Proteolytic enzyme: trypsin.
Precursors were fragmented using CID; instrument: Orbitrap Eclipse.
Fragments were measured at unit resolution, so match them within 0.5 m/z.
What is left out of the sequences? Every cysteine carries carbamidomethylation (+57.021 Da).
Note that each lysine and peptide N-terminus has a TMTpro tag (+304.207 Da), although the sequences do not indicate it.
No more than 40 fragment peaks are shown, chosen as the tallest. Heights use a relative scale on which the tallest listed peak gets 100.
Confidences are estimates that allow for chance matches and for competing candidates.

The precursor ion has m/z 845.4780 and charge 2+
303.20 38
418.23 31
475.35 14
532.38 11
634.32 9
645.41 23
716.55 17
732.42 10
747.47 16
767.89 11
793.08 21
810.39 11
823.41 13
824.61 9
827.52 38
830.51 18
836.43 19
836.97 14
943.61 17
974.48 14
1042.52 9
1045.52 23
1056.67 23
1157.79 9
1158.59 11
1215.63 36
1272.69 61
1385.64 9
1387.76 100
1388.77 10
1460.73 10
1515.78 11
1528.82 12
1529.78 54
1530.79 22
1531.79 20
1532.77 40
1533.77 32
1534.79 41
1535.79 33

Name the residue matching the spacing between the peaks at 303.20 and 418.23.
It works out to 115.03, which fits aspartate (D) (residue mass 115.03).

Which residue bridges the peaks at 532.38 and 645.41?
A residue mass of 113.08, that of leucine or isoleucine (L/I), matches the observed gap of 113.03.

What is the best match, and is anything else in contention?
GLGLANLLTDDGAR
ID confidence: high, 99%

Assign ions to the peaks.
ion	m/z
y3	303.20
y4	418.23
y6	634.32
y7	747.47
y9	974.48
y10	1045.52
y11	1158.59
y12	1215.63
b2	475.35
b3	532.38
b4	645.41
b5	716.55
b6	830.51
b7	943.61
b8	1056.67
b9	1157.79
b10	1272.69
b11	1387.76
b13	1515.78
precursor-H2O 2+	836.43
b11 iso1	1388.77